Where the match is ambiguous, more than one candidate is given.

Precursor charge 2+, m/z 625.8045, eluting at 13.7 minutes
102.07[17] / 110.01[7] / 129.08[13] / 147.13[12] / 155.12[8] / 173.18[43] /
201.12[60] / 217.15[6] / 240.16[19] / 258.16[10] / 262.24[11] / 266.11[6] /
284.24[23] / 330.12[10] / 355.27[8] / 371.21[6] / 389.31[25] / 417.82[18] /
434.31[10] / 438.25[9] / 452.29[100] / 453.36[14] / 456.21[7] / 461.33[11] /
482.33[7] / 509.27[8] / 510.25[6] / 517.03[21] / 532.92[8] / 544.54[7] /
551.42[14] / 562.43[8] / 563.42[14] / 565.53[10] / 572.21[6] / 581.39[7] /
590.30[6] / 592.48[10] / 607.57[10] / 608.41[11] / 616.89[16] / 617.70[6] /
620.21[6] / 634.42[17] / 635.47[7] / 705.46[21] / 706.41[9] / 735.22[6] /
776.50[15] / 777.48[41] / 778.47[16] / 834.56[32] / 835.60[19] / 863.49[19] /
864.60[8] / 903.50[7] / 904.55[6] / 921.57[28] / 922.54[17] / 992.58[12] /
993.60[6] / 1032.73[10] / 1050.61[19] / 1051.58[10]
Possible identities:
- AEESGPEVPAHK 0.99
Molecular formula: C53H83N15O20 | Cleavages seen: 10 of 11 | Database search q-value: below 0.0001 | From protein: Apical complex lysine methyltransferase (TGME49_216080, A0A125YQK8) | Protein's organism: Toxoplasma gondii | Measured neutral mass: 1249.594 Da | Residues whose order the peaks leave open: P6-E7
Annotated peaks:
102.07[17] "unassigned" / 110.01[7] "imm. H" / 129.08[13] "y1-H2O" / 147.13[12] "y1" / 155.12[8] "unassigned" / 173.18[43] "a2" /
201.12[60] "b2" / 217.15[6] "unassigned" / 240.16[19] "unassigned" / 258.16[10] "unassigned" / 262.24[11] "unassigned" / 266.11[6] "unassigned" /
284.24[23] "y2" / 330.12[10] "b3" / 355.27[8] "y3" / 371.21[6] "unassigned" / 389.31[25] "y7++ or a4" / 417.82[18] "y8++" /
434.31[10] "y4-H2O" / 438.25[9] "unassigned" / 452.29[100] "y4" / 453.36[14] "y4 isotope" / 456.21[7] "b5-H2O" / 461.33[11] "y9++" /
482.33[7] "unassigned" / 509.27[8] "unassigned" / 510.25[6] "unassigned" / 517.03[21] "unassigned" / 532.92[8] "unassigned" / 544.54[7] "unassigned" /
551.42[14] "y5" / 562.43[8] "unassigned" / 563.42[14] "unassigned" / 565.53[10] "unassigned" / 572.21[6] "unassigned" / 581.39[7] "y11-H2O++" /
590.30[6] "y11++" / 592.48[10] "unassigned" / 607.57[10] "unassigned" / 608.41[11] "unassigned" / 616.89[16] "precursor-H2O++" / 617.70[6] "unassigned" /
620.21[6] "unassigned" / 634.42[17] "unassigned" / 635.47[7] "unassigned" / 705.46[21] "unassigned" / 706.41[9] "unassigned" / 735.22[6] "unassigned" /
776.50[15] "unassigned" / 777.48[41] "y7" / 778.47[16] "y7 isotope" / 834.56[32] "y8" / 835.60[19] "y8 isotope" / 863.49[19] "unassigned" /
864.60[8] "unassigned" / 903.50[7] "y9-H2O" / 904.55[6] "unassigned" / 921.57[28] "y9" / 922.54[17] "y9 isotope" / 992.58[12] "unassigned" /
993.60[6] "unassigned" / 1032.73[10] "unassigned" / 1050.61[19] "y10" / 1051.58[10] "y10 isotope"

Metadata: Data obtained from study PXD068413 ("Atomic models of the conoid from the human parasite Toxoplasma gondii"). The sample comes from Toxoplasma gondii. Digestion: trypsin. The data come from Orbitrap Eclipse. Low-resolution MS/MS; allow 0.5 m/z on fragment masses.